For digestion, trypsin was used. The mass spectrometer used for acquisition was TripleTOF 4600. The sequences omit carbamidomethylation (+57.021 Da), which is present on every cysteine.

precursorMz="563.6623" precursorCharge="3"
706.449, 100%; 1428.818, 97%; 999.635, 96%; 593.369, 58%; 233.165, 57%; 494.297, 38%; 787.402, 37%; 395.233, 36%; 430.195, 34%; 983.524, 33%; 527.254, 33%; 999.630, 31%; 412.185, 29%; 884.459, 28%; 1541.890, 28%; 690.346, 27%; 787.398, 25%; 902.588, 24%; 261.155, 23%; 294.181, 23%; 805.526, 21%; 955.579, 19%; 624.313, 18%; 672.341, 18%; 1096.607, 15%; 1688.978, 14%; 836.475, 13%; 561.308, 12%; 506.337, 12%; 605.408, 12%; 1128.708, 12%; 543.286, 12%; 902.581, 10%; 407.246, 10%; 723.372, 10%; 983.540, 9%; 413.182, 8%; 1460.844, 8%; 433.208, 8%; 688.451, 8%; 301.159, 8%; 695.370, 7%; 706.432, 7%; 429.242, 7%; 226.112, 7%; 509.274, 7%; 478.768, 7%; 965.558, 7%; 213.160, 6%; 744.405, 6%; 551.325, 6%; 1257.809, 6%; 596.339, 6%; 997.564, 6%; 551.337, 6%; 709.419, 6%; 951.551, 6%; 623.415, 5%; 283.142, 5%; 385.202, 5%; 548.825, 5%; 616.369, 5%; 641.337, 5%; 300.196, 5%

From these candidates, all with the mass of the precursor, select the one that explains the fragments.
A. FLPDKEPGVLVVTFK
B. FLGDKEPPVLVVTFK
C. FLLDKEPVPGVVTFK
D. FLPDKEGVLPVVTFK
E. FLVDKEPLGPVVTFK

Answer: B, FLGDKEPPVLVVTFK.

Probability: 99%
Labelled peaks: 706.449 [y6]; 1428.818 [y13]; 593.369 [y5]; 233.165 [a2]; 494.297 [y4]; 395.233 [y3]; 430.195 [internal-GDKE]; 983.524 [b9]; 999.630 [y9]; 884.459 [b8]; 1541.890 [y14]; 690.346 [b6]; 787.398 [b7]; 261.155 [b2]; 294.181 [y2]; 805.526 [y7]; 672.341 [b6-H2O]; 1096.607 [b10]; 1688.978 [prec]; 561.308 [b5]; 506.337 [internal-PPVLV]; 605.408 [internal-PPVLVV]; 543.286 [b5-H2O]; 902.581 [y8]; 433.208 [b4]; 688.451 [y6-H2O]; 213.160 [internal-VL]; 385.202 [b7-H2O 2+]; 300.196 [internal-VVT]